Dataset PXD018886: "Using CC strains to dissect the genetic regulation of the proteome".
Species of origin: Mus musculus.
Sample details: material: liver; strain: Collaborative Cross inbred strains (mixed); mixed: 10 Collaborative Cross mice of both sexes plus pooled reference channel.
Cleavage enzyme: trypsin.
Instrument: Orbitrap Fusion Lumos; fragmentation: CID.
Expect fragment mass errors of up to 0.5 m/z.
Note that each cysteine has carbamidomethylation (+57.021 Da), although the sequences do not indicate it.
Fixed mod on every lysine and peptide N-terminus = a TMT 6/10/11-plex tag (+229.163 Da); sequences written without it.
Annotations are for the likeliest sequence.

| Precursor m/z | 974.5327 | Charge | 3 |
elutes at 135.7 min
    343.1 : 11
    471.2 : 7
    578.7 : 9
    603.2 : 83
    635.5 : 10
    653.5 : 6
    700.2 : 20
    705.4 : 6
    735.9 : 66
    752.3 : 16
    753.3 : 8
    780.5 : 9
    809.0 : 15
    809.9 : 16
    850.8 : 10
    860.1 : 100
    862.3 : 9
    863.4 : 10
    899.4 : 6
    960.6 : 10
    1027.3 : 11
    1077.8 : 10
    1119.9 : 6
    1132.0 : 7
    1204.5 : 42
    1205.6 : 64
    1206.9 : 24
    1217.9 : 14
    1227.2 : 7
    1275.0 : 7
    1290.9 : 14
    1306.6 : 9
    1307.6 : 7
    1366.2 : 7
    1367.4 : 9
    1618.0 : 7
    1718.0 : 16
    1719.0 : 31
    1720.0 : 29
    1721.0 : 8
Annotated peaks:
y3: 343.1
y4: 471.2
b9²⁺: 578.7
y11²⁺: 603.2
b10²⁺: 635.5
y12²⁺: 653.5
b12²⁺: 735.9
y7: 752.3
b13²⁺: 809.0
b14-H2O²⁺ or b14-NH3²⁺: 850.8
y8-H2O: 863.4
y11: 1204.5
b14: 1718.0
Candidate: LLVGSTDQLLEAFTPPEEPALQPAR
Match probability: 60%
Neutral mass: 2920.576 Da